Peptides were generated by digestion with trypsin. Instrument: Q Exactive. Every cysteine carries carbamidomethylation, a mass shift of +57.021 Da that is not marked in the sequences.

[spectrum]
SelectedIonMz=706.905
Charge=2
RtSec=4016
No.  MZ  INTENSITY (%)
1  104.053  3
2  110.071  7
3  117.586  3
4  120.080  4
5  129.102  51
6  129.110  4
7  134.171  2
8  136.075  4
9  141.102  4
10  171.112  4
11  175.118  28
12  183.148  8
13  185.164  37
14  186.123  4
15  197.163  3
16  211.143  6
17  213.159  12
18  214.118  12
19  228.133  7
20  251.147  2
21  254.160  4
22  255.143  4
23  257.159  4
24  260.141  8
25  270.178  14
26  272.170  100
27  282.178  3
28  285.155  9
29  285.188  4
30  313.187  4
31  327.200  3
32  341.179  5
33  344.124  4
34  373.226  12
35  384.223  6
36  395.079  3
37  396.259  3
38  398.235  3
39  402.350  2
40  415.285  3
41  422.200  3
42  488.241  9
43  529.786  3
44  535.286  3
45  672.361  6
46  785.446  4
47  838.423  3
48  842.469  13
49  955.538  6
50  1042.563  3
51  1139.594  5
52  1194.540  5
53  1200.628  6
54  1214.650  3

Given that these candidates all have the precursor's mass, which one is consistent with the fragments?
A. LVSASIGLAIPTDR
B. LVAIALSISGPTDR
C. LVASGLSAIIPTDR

LVSASIGLAIPTDR, option A. The number of matched b and y ions is 7 for A, 3 for B and 4 for C.

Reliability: almost certain
Fragment annotation: 175.118 is y1+ | 185.164 is a2+ | 213.159 is b2+ | 282.178 is b3-H2O+ | 384.223 is y7-H2O++ | 488.241 is y4+ | 672.361 is y6+ | 785.446 is y7+ | 842.469 is y8+ | 955.538 is y9+ | 1042.563 is y10+ | 1200.628 is y12+